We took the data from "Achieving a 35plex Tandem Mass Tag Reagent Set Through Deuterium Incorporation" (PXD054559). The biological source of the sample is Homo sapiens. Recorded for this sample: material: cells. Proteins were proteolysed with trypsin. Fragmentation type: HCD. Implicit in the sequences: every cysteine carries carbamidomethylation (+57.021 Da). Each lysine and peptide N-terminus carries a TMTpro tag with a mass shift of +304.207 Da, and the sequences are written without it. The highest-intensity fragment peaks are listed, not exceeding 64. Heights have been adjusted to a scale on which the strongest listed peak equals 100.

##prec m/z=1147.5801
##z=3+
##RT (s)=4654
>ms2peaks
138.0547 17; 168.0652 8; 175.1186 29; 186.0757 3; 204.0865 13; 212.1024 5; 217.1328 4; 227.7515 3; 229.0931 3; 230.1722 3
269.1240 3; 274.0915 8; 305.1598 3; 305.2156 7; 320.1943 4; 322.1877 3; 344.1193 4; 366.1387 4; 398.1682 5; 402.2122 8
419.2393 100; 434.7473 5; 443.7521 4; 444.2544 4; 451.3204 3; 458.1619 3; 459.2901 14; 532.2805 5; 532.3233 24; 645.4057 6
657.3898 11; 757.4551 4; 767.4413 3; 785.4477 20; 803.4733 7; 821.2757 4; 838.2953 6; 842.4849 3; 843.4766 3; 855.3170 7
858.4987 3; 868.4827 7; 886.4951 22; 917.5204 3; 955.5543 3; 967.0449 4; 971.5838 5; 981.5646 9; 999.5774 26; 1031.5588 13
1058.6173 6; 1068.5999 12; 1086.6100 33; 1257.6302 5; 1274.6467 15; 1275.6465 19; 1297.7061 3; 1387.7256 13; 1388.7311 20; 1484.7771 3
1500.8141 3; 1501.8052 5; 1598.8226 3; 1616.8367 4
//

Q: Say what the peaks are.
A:
mz,ion
175.1186,y1
212.1024,PN internal
229.0931,NN internal
269.1240,PNG internal
305.1598,y2-NH3
305.2156,intact tag
322.1877,y2
344.1193,NND internal
398.1682,PNGE internal
402.2122,y3-NH3
419.2393,y3
458.1619,NNND internal
459.2901,b2
532.3233,y4
645.4057,y5
657.3898,b4
757.4551,a5
767.4413,b5-H2O
785.4477,b5
803.4733,y7
858.4987,a6
868.4827,b6-H2O
886.4951,b6
917.5204,y8
971.5838,a7
981.5646,b7-H2O
999.5774,b7
1031.5588,y9
1058.6173,a8
1068.5999,b8-H2O
1086.6100,b8
1257.6302,y11-NH3
1274.6467,y11
1275.6465,y11 13C
1297.7061,b10
1387.7256,y12
1388.7311,y12 13C
1500.8141,y13
1501.8052,y13 13C
1598.8226,y14-NH3

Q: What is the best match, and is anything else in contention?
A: PGPTQTLSPNGENNNDIIQDNNGTIIPFR (prob. 0.98)

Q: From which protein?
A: Microtubule-associated protein RP/EB family member 2 (MAPRE2, Q15555), residues 2 to 30.

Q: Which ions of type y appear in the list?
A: y1, y2, y3, y4, y5, y7, y8, y9, y11, y12 and y13.

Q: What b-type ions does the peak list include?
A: b2, b4, b5, b6, b7, b8 and b10.